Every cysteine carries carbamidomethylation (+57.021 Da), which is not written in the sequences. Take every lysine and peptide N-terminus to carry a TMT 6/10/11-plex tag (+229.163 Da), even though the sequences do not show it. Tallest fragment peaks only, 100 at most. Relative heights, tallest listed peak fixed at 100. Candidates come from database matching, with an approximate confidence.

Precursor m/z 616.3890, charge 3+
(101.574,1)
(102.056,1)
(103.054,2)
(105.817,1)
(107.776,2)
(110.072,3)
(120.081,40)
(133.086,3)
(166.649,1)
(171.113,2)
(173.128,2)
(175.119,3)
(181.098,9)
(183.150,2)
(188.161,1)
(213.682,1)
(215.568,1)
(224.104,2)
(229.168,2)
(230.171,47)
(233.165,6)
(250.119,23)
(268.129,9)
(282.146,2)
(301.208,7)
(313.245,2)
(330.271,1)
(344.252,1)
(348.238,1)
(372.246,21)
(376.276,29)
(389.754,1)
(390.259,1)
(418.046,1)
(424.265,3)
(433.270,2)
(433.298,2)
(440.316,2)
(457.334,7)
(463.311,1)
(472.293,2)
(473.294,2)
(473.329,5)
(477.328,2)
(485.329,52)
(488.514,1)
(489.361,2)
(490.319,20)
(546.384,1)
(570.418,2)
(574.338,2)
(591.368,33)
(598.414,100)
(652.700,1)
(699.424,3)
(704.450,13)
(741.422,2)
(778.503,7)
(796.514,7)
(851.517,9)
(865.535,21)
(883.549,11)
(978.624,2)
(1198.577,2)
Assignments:
imm. F 120.081
whole tag 230.171
b1 301.208
a2 344.252
b2 372.246
y1 376.276
a3 457.334
y2-NH3 473.294
b3 485.329
y2 490.319
a4 570.418
y3-NH3 574.338
y3 591.368
b4 598.414
y4 704.450
b6-H2O 778.503
b6 796.514
y5 851.517
b7-H2O 865.535
b7 883.549
b8-H2O 978.624
Proposed peptides:
#1 AAILPTSIFLTNK	0.99
Modifications: only the fixed ones
Precursor mass error: +6.4 ppm
Cleavages seen: 11 of 12
Source protein: Protein arginine N-methyltransferase 5 (Prmt5, Q8CIG8)
Residues: 228-240
Organism: Mus musculus
Residues whose order the peaks leave open: P5-T6

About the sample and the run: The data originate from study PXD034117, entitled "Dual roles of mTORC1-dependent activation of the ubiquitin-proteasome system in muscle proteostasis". This one is from Mus musculus. The sample: material: skeletal muscle. Cleavage enzyme: trypsin. Acquisition was done on Q Exactive HF.